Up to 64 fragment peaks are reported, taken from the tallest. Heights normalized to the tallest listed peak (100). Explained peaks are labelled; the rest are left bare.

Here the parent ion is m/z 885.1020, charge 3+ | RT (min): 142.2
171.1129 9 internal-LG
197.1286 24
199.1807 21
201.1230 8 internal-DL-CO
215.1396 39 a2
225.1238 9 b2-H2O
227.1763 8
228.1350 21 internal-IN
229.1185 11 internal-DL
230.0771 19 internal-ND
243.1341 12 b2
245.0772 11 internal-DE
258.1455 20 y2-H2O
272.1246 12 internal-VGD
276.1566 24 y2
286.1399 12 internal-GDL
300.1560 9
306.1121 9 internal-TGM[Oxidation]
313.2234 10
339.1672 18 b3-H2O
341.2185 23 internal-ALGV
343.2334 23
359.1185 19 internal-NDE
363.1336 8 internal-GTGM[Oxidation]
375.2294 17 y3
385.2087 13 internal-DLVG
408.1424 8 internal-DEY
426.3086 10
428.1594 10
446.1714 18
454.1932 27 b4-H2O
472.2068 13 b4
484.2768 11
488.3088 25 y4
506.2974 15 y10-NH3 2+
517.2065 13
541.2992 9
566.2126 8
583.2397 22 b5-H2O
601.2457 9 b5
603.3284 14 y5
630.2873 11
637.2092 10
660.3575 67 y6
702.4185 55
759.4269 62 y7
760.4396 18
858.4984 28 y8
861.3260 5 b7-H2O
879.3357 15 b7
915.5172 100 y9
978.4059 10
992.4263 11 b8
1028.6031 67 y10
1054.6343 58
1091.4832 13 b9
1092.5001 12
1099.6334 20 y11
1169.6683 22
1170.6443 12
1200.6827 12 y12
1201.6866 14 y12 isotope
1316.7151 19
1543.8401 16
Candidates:
* EINDEYDLVGTGM[Oxidation]TALGVVGDLVEK | 0.99
Modifications: oxidation on M13 | Molecular formula: C114H185N27O43S | Share of listed intensity explained: 67% | Bonds covered: 17 of 24 | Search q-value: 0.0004 | From protein: Uncharacterized protein (THAPSDRAFT_10417, B8LCK9) | Protein positions: 163-187 | Measured neutral mass: 2652.284 Da | Order not shown by the fragments: E1-I2, N3-D4, Y6-D7, G10-M13, E24-K25

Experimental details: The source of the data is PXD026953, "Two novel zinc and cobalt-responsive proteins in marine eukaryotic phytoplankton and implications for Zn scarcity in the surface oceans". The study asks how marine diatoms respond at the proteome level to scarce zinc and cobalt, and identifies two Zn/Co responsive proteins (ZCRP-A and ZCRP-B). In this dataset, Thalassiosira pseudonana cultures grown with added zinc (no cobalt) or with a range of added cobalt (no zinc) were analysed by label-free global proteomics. The sample: organism: Thalassiosira pseudonana; strain: CCMP1335; material: whole cells; treatment: cobalt added (no zinc); time: log phase; medium: EDTA-buffered trace metal seawater medium. Protease for the digest: trypsin. The peptides were measured on Q Exactive.